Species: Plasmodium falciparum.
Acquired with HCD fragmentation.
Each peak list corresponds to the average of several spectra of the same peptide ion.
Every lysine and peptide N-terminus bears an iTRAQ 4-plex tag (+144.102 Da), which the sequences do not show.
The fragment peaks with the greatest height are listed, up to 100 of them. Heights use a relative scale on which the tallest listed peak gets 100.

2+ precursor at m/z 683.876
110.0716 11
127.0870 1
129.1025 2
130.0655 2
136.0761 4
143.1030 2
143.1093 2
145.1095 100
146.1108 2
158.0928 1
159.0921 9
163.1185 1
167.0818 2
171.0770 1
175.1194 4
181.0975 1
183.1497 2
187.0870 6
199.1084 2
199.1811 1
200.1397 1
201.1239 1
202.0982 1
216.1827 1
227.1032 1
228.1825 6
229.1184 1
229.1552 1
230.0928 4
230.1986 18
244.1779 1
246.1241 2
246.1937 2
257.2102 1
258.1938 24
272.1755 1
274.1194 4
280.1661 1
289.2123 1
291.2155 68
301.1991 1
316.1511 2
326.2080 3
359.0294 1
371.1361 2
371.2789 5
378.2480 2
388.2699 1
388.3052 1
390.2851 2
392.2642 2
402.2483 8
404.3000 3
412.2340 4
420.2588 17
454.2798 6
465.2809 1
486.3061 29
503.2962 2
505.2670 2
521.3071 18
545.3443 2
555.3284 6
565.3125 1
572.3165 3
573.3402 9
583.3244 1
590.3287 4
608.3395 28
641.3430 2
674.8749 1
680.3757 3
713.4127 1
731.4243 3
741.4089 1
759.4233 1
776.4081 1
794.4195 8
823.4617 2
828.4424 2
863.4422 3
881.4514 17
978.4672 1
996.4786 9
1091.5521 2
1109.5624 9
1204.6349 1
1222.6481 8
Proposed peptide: ILDSWSTEK - 0.99
Modifications: only the fixed ones; Intensity explained: 77%; Bond coverage: 8 of 8; Order not fixed by the main ion series: none
Labelled peaks:
| m/z | ion |
|---|---|
| 291.2155 | y1 |
| 420.2588 | y2 |
| 521.3071 | y3 |
| 608.3395 | y4 |
| 794.4195 | y5 |
| 881.4514 | y6 |
| 996.4786 | y7 |
| 1109.5624 | y8 |
| 258.1938 | b1 |
| 371.2789 | b2 |
| 486.3061 | b3 |
| 573.3402 | b4 |
| 759.4233 | b5 |
| 402.2483 | y2-H2O |
| 503.2962 | y3-H2O |
| 590.3287 | y4-H2O |
| 776.4081 | y5-H2O |
| 863.4422 | y6-H2O |
| 978.4672 | y7-H2O |
| 1091.5521 | y8-H2O |
| 555.3284 | b4-H2O |
| 741.4089 | b5-H2O |
| 828.4424 | b6-H2O |
| 230.1986 | a1 |
| 545.3443 | a4 |
| 731.4243 | a5 |
| 674.8749 | p-H2O^2 |
| 201.1239 | internal LD-CO |
| 229.1184 | internal LD |
| 246.1241 | internal SW-CO |
| 274.1194 | internal SW |
| 316.1511 | internal LDS |
| 159.0921 | imm. W |
| 145.1095 | whole tag |
| 146.1108 | whole tag 13C |